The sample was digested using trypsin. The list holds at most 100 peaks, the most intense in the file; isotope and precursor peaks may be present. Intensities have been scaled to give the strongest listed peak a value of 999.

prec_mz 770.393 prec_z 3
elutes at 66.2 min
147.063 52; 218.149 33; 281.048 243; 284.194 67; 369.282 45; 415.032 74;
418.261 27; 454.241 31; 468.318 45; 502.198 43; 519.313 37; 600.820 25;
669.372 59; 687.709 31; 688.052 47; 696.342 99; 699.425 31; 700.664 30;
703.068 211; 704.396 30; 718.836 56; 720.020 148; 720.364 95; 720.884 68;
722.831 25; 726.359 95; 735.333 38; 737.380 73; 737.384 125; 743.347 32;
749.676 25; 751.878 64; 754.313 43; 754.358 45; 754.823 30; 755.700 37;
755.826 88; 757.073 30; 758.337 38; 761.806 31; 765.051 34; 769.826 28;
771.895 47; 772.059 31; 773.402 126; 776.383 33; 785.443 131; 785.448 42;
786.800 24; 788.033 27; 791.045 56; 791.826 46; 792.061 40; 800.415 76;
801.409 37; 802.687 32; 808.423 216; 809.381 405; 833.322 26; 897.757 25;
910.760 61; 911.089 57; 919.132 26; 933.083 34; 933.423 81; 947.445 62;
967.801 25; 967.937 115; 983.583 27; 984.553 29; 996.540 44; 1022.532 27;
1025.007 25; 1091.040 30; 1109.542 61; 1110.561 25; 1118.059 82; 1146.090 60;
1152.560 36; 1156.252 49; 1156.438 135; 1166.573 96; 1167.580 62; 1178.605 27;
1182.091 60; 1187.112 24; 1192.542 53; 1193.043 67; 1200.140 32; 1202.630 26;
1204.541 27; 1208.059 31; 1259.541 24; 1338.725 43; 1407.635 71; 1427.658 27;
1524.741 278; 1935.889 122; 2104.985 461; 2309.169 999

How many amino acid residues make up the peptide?
Residues: 23.

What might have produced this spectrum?
IIGIASTEPNFGSDVASMTTVAK
Reliability: 99%

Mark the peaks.
218.15,y2
284.19,b3
418.26,y4
454.24,y9^2
468.32,b5
519.31,y5
720.36,y7-NH3
737.38,y7
754.36,y15-NH3^2
785.44,b8
808.42,y8
996.54,b10
1022.53,y10
1109.54,y11
1166.57,y12
1167.58,y12 M+1
1427.66,y14
1524.74,y15
2309.17,precursor